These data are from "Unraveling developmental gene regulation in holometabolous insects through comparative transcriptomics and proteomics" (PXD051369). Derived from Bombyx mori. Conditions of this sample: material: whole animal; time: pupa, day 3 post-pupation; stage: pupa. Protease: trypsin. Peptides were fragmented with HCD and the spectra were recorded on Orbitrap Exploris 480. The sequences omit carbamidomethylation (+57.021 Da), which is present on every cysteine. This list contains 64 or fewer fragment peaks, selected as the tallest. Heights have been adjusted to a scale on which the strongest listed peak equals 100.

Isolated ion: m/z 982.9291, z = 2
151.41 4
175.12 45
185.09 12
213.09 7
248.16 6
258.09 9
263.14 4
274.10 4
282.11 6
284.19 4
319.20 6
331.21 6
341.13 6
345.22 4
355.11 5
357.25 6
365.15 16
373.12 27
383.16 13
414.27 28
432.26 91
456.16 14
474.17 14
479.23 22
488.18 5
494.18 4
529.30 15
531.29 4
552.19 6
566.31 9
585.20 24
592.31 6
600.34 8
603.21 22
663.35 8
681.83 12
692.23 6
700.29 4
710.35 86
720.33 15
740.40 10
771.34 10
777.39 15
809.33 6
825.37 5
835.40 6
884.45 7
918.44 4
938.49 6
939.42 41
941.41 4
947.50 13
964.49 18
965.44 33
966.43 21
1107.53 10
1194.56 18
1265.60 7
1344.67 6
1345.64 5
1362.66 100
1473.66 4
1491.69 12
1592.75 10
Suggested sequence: DPCTEPASCGINAICATK
Probability correct: 99%
Alternatives: none found
PTMs: only the fixed ones
Molecular formula: C78H129N23O30S3
Matched intensity: 40%
Bonds covered: 14 of 17
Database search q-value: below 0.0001
Protein match: Dumpy (692894, A0A8R2QU45)
Position in protein: 3018-3035
Organism: Bombyx mori
Observed mass: 1963.844 Da
Peak identities: 1362.66 (y13+) | 373.12 (b3+) | 585.20 (b5-H2O+) | 603.21 (b5+) | 479.23 (y4+) | 1194.56 (y11+) | 777.39 (y7+) | 456.16 (b4-H2O+) | 474.17 (b4+) | 947.50 (y9+) | 1491.69 (y14+) | 681.83 (y13++) | 185.09 (a2+) | 1107.53 (y10+) | 1592.75 (y15+) | 663.35 (y6+) | 213.09 (b2+) | 1265.60 (y12+) | 592.31 (y5+) | 248.16 (y2+) | 319.20 (y3+) | 1345.64 (y13-NH3+) | 355.11 (b3-H2O+) | 488.18 (internal PCTE)